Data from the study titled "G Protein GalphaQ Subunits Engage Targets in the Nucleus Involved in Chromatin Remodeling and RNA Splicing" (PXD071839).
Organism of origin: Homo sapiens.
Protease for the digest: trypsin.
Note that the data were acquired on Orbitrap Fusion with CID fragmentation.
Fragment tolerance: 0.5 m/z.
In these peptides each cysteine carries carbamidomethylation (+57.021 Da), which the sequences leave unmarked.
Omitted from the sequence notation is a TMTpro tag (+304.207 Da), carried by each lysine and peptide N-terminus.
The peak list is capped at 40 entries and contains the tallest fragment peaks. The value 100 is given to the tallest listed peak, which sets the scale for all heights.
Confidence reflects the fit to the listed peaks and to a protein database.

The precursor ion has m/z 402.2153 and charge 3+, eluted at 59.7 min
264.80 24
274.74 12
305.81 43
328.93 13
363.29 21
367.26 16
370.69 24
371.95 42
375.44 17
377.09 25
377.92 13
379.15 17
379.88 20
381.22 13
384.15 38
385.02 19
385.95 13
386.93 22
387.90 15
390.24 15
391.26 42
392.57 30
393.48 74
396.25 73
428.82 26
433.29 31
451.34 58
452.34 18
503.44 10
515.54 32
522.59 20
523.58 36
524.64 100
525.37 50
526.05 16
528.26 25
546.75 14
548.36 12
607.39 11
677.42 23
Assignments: 391.26 = y3+ +SER, 528.26 = y4+ +H, 264.80 = y4++, 386.93 = y6++ +PF, 433.29 = b2+ +AG, 677.42 = b4+ +PF, 451.34 = b6++ +HS, 396.25 = p-H2O+++
Sequences that fit:
1. AGPFHSER - 0.90
Molecular formula: C47[13C]7H82N14[15N]2O15
Monoisotopic mass: 1203.6321 Da
Precursor error: -6.7 ppm
Explained intensity: 26%
Bond coverage: 4 of 7
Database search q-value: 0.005
Source protein: Multiple PDZ domain protein (MPDZ, O75970)